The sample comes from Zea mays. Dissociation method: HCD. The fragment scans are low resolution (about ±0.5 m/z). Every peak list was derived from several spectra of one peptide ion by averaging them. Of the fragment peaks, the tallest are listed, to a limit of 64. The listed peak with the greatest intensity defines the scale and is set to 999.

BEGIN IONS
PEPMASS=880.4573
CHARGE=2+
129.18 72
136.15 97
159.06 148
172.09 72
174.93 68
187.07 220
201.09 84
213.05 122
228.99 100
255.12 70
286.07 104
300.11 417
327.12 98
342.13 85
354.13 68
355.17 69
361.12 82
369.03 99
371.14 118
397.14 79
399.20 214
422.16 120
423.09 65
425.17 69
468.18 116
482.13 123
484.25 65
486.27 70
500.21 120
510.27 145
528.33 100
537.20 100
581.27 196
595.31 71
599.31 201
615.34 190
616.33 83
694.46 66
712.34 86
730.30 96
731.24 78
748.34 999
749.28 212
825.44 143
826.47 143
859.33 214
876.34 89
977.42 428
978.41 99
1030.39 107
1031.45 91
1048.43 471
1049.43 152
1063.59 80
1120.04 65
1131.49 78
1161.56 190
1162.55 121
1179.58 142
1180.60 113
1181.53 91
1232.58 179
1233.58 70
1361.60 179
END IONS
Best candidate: SVIVEALATQPNDSTSK
Reliability: firm
Chemical formula: C74H126N20O29 | Cleavages seen: 11 of 16 | Stretches of unproven order: S1-V2, P11-N12, S14-K17
Fragment ions:
ion	m/z
y7	748.34
y10	1048.43
y9	977.42
b3	300.11
b2	187.07
b4	399.20
y8-NH3	859.33
y7 13C	749.28
b6	599.31
b6-H2O	581.27
y11	1161.56
y13	1361.60
y12	1232.58
y10 13C	1049.43
a2	159.06
b5-H2O	510.27
y11 13C	1162.55
a5	500.21
y4	422.16
a4	371.14
b5	528.33
y5	537.20
y9 13C	978.41
y7-H2O	730.30
y8	876.34
b7	712.34
y1-H2O	129.18
y12 13C	1233.58
b7-H2O	694.46